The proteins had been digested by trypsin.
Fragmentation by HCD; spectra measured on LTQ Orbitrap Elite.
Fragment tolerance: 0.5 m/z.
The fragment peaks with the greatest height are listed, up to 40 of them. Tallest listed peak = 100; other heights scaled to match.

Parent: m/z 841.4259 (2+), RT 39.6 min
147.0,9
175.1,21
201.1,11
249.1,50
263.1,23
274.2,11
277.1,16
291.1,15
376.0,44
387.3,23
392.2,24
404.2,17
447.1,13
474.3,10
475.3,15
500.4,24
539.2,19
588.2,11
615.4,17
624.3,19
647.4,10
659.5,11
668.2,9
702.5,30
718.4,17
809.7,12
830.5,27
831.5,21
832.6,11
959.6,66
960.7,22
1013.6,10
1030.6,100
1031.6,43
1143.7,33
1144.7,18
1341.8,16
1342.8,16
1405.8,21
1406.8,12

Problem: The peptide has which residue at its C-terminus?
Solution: Arginine, symbol R.

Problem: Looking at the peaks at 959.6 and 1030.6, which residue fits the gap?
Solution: The spacing comes out at 71.0. That corresponds to alanine (A), residue mass 71.0.

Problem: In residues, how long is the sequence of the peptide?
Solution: The peptide has 14 residues.

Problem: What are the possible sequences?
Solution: {"YIDM(+15.99)LAEQSDIIVR": 0.99}

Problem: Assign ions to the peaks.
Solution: 175.1 y1 | 249.1 a2 | 274.2 y2 | 277.1 b2 | 387.3 y3 | 392.2 b3 | 500.4 y4 | 539.2 b4 | 615.4 y5 | 624.3 a5 | 702.5 y6 | 830.5 y7 | 959.6 y8 | 960.7 y8 isotope | 1013.6 y9-NH3 | 1030.6 y9 | 1031.6 y9 isotope | 1143.7 y10 | 1144.7 y10 isotope | 1405.8 y12 | 1406.8 y12 isotope

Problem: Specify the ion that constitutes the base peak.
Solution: m/z 1030.6 is labelled y9, which refers to the last 9 residues (AEQSDIIVR), charge 1+.

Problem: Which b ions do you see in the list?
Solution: b2, b3 and b4.

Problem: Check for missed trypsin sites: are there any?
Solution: The peptide contains none.

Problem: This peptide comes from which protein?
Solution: Adenylosuccinate synthetase (purA, B8I5L3, Ruminiclostridium cellulolyticum), residues 19 to 32.